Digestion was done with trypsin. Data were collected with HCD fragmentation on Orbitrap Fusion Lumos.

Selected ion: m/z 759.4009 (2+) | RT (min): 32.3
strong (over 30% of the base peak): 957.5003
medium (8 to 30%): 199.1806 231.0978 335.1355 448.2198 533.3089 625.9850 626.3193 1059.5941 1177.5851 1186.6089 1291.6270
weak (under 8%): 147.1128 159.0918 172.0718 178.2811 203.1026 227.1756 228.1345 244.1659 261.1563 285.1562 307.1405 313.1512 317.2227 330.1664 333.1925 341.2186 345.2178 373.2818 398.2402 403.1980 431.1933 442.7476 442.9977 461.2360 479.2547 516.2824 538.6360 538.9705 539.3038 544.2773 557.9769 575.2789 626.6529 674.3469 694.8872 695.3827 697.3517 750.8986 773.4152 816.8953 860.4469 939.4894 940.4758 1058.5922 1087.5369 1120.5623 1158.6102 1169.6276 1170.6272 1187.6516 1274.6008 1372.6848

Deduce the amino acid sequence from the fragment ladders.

The precursor, m/z 759.4009 with charge state 2+, has neutral mass 1516.787 Da.

y series, read from the C-terminus, starting from water plus a proton (19.018):
y1 147.1128: +128.0950 = K
y2 261.1563: +114.0435 = N
y4 461.2360: +200.0797 = tentatively A + E, order unknown
y5 575.2789: +114.0429 = N
y6 674.3469: +99.0680 = V
y7 773.4152: +99.0683 = V
y8 860.4469: +87.0317 = S
y9 957.5003: +97.0534 = P
y10 1120.5623: +163.0620 = Y
y11 1177.5851: +57.0228 = G
y12 1291.6270: +114.0419 = N
What remains between the final y ion and the whole peptide (MH+)? 226.17 = tentatively L/I + L/I

From a start of one proton (1.007), the b ions read from the N-terminal end:
b2 227.1756: +226.1683 = tentatively L/I + L/I
b3 341.2186: +114.0430 = N
b4 398.2402: +57.0216 = G

Putting the steps together: <gap 226.1683>NGYPSVVN<gap 200.0797>NK. This is not a full sequence.

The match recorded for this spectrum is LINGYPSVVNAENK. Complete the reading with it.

- LI: calculated 226.168, observed 226.1683
- AE: calculated 200.080, observed 200.0797
Its calculated mass is 1516.789 Da, and the precursor gives 1516.787.

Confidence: high
Fragment ions: 147.1128 -> y1, 172.0718 -> internal-NG, 199.1806 -> a2, 227.1756 -> b2, 228.1345 -> internal-IN, 261.1563 -> y2, 285.1562 -> internal-ING, 335.1355 -> internal-NGY, 341.2186 -> b3, 398.2402 -> b4, 448.2198 -> internal-INGY, 461.2360 -> y4, 479.2547 -> y9++, 544.2773 -> b5-NH3, 575.2789 -> y5, 674.3469 -> y6, 773.4152 -> y7, 860.4469 -> y8, 939.4894 -> y9-H2O, 940.4758 -> y9-NH3, 957.5003 -> y9, 1120.5623 -> y10, 1177.5851 -> y11, 1274.6008 -> y12-NH3, 1291.6270 -> y12